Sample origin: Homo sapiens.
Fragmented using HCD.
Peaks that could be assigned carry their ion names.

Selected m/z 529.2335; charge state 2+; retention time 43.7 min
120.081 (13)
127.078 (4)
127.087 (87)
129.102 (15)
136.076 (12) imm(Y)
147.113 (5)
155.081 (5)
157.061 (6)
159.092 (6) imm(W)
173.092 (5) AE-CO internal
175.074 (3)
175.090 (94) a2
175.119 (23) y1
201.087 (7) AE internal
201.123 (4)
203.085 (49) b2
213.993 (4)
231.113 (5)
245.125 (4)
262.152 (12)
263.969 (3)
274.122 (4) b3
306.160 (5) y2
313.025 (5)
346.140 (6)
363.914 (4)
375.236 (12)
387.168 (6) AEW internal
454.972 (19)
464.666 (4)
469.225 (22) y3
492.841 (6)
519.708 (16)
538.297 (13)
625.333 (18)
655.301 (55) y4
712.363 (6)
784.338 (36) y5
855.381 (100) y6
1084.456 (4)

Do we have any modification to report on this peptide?
No, none to report.

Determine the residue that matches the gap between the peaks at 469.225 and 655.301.
A difference of 186.076 is observed; it matches tryptophan (W), residue mass 186.079.

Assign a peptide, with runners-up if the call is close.
AMAEWYMR - 99%